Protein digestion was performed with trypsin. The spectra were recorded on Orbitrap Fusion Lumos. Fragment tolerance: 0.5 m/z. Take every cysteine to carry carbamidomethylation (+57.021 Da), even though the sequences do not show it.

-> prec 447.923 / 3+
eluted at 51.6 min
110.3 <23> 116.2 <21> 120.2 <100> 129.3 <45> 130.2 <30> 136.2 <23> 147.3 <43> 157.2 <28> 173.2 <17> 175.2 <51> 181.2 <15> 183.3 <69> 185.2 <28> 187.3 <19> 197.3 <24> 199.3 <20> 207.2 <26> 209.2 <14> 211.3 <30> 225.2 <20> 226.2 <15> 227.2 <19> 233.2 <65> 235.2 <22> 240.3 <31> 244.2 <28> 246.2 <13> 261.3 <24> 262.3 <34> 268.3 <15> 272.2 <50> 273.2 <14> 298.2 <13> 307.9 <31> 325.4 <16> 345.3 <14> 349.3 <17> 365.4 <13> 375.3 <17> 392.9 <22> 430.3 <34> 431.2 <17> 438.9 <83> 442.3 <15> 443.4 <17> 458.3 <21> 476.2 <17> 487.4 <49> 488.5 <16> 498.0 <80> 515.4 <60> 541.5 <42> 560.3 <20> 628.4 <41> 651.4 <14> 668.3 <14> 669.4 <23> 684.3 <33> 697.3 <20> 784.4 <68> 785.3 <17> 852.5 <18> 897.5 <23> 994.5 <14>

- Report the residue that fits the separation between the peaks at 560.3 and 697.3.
  Peak-to-peak difference 137.0; matches histidine (H), residue mass 137.1.

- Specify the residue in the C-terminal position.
  It is lysine (K).

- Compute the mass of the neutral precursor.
  1340.747 Da, where the mass equals 3 times (m/z − 1.00728).

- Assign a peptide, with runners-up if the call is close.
  IFSPISHLNSVK (prob. 99%)

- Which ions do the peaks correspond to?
  110.3 -> imm(H), 120.2 -> imm(F), 147.3 -> y1, 233.2 -> a2 or y6+++, 246.2 -> y2, 261.3 -> b2, 262.3 -> y7+++, 349.3 -> y6++, 392.9 -> y7++, 498.0 -> y9++, 541.5 -> y10++, 560.3 -> y5, 697.3 -> y6, 784.4 -> y7, 785.3 -> y7 isotope, 897.5 -> y8, 994.5 -> y9

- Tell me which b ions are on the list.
  b2.

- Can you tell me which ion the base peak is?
  Assignment for m/z 120.2: imm(F), i.e. the immonium ion of phenylalanine.

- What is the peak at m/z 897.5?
  Ion: y8. m/z: 897.5. Corresponds to the last 8 residues (ISHLNSVK), charge 1+.